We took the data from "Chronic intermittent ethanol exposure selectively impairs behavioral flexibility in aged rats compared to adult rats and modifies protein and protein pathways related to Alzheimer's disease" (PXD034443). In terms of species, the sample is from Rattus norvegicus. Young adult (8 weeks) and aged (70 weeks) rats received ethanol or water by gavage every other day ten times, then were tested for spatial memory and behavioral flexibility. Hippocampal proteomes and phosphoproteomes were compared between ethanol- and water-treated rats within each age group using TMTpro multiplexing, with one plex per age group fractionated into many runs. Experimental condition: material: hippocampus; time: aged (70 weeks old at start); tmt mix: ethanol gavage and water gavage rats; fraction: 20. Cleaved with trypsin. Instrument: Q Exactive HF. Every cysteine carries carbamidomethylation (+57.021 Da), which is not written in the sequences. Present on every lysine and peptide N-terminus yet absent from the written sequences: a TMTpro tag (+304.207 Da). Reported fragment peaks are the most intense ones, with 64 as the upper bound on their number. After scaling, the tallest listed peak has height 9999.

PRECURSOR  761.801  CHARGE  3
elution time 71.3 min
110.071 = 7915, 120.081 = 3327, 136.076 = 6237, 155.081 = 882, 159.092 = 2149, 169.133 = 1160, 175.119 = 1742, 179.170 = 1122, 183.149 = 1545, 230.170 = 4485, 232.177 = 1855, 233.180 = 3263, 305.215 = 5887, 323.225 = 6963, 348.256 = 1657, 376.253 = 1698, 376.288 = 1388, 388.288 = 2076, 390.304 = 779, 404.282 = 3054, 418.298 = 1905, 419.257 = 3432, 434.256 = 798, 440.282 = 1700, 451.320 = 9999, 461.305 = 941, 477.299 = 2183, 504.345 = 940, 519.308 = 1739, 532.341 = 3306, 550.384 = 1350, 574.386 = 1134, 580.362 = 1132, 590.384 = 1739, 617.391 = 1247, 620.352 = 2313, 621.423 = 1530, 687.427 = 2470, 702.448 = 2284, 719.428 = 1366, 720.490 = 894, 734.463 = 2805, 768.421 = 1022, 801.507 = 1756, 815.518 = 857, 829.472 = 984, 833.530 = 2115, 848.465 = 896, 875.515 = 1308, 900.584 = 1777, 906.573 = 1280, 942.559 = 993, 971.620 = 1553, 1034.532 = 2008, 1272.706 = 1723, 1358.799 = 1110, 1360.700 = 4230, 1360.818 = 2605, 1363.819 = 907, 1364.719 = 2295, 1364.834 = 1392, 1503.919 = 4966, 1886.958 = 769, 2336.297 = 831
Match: ATLPSPDKLPGFK [90%]
Elemental formula: C88[13C]21H178N18[15N]6O27
Monoisotopic mass: 2282.3820 Da
Matched intensity: 18%
Protein: Ubiquitin-like modifier-activating enzyme 1 (Uba1, Q5U300)
Position in protein: 831-843
Species: Rattus norvegicus
Observed mass: 2282.381 Da
Peaks accounted for: 451.320: y1+, 376.253: b1+, 477.299: b2+, 590.384: b3+, 348.256: a1+, 120.081: Imm-F, 305.215: cleaved tag